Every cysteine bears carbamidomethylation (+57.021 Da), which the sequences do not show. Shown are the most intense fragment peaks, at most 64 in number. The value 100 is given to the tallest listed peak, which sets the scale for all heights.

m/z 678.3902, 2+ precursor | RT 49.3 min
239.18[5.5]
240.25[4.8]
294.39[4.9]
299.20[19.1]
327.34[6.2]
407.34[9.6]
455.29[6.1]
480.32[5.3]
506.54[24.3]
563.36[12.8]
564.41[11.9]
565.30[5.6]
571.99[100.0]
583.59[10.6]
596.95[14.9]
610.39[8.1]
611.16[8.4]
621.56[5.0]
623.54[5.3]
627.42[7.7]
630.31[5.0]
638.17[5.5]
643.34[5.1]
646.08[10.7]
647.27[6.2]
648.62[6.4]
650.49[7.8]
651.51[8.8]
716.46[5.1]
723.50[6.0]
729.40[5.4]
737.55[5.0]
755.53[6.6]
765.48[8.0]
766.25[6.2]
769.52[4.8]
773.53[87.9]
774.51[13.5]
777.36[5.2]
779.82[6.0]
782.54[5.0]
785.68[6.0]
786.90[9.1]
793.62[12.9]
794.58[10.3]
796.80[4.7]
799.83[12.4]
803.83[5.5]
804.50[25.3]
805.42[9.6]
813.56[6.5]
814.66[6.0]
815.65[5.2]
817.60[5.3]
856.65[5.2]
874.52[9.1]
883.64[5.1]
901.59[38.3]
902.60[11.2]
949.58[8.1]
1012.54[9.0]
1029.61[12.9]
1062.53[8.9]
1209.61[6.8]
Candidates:
1. YYQKPIGVLFK [almost certain, 99%]
Modifications: none | Elemental formula: C68H102N14O15 | Calculated monoisotopic mass: 1354.7649 Da | Share of listed intensity explained: 44% | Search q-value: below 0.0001 | Protein's organism: Bos taurus | Precursor neutral mass: 1354.766 Da
Fragment assignments: 773.53: y7, 901.59: y8, 506.54: y4, 299.20: a2, 596.95: y10^2, 774.51: y7 13C, 793.62: b6, 1029.61: y9, 563.36: y5, 902.60: y8 13C, 407.34: y3, 1062.53: b9, 949.58: b8, 765.48: a6, 1209.61: b10, 755.53: y7-H2O, 327.34: b2, 455.29: b3, 883.64: y8-H2O, 294.39: y2

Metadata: The specimen is from Bos taurus. The sample: material: granulosa cells; setting: small antral follicles 3-6 mm; extract: SDS-PAGE 10 bands, in-gel trypsin digest. Digestion protease: trypsin. The instrument was LTQ Orbitrap Velos. The fragment scans are low resolution (about ±0.5 m/z).